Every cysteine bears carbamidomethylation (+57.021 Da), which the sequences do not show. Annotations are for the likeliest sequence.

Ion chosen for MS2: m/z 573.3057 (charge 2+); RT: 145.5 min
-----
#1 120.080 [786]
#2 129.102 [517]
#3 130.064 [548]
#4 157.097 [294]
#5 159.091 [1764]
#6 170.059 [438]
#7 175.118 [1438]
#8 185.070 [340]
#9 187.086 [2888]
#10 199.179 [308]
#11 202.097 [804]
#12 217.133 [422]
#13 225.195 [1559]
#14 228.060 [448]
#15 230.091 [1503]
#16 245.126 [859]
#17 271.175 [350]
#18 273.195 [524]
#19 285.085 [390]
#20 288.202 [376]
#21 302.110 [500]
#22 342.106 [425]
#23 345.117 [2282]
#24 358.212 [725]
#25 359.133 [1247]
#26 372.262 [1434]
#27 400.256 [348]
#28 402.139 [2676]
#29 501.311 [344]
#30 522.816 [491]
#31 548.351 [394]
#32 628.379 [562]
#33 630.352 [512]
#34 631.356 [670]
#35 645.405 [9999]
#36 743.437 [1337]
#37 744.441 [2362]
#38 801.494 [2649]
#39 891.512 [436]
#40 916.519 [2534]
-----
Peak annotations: 175.118 is y(1), 288.202 is y(2), 548.351 is y(4), 645.405 is y(5), 801.494 is y(7), 916.519 is y(8), 230.091 is b(1), 345.117 is b(2), 402.139 is b(3), 271.175 is y(2)-17, 628.379 is y(5)-17, 202.097 is a(1), 129.102 is internal GV-28, 157.097 is internal GV, 217.133 is internal PF-28, 245.126 is internal PF, 358.212 is internal PFI, 120.080 is immonium F, 159.091 is immonium W
Match: [Carbamyl]-WDGVPFILR, probability 0.99
Error: -5.3 ppm | Protein match: Glucose-6-phosphate 1-dehydrogenase (G6PD, P11413) | Protein positions: 349-357 | Organism: Homo sapiens | Precursor neutral mass: 1144.597 Da | Residues the ladder does not order: F6-I7

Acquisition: Sample species: Homo sapiens. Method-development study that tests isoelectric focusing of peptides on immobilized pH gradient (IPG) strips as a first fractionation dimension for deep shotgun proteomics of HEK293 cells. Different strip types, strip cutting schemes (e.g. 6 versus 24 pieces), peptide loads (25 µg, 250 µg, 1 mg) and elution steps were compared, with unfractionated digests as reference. The digest was prepared with trypsin. Fragmentation mode: HCD.